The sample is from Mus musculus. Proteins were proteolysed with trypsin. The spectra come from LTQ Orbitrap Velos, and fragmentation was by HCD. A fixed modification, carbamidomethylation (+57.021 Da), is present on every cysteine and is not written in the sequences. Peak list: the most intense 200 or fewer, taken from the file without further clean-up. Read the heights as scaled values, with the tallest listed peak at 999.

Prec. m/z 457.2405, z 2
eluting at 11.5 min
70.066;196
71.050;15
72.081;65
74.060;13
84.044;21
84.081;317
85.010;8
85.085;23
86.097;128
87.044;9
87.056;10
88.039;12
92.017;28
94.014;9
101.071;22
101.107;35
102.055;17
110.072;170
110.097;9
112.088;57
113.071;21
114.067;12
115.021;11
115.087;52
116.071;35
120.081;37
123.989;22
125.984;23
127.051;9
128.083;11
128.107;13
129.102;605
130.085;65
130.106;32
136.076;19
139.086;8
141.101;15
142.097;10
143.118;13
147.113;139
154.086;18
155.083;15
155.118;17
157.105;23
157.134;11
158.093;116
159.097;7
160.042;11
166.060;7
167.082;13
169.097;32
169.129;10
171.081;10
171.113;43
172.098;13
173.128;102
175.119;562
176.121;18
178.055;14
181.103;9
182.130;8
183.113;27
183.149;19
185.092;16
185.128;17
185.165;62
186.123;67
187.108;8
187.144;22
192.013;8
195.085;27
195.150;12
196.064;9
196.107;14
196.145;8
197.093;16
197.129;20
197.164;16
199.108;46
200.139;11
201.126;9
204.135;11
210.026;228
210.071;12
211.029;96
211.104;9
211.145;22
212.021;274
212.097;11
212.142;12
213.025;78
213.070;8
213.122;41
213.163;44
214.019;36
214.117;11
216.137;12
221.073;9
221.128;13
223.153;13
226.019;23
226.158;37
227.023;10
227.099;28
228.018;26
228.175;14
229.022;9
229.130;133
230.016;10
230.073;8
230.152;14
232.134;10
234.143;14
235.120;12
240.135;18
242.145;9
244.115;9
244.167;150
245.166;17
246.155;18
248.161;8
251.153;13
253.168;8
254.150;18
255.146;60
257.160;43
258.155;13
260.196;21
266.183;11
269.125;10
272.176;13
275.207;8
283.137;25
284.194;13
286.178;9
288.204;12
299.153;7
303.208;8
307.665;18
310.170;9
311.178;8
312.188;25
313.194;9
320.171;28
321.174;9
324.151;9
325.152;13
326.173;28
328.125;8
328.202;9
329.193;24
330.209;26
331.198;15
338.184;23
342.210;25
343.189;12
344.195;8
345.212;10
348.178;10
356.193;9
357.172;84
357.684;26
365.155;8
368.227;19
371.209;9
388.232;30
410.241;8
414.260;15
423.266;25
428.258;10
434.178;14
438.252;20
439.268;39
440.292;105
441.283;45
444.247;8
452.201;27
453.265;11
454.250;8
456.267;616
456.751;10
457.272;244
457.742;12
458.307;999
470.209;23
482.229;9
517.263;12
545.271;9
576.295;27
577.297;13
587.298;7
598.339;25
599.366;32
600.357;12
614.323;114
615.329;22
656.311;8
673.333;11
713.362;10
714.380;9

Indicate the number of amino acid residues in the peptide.
Length: 9 residues.

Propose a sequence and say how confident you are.
SLHGSTSPK
Conf.: 95%

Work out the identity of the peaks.
* 70.066 = imm P
* 74.060 = imm T
* 84.081 = imm K-NH3
* 85.085 = imm K-NH3 13C
* 86.097 = imm L/I
* 101.107 = imm K
* 110.072 = imm H
* 129.102 = y1-H2O
* 130.085 = y1-NH3
* 130.106 = y1-H2O 13C
* 147.113 = y1
* 173.128 = a2
* 183.113 = b2-H2O
* 201.126 = b2
* 226.158 = y2-H2O
* 244.167 = y2
* 283.137 = b6-H2O++
* 320.171 = b3-H2O
* 321.174 = b3-H2O 13C
* 331.198 = y3
* 338.184 = b3
* 348.178 = y7-H2O++
* 576.295 = y6
* 577.297 = y6 13C
* 713.362 = y7

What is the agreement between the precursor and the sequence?
Error in ppm: -0.1 (calculated m/z 457.2405).

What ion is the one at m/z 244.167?
m/z 244.167 is assigned as y2, that is, the last 2 residues (PK), charge 1+.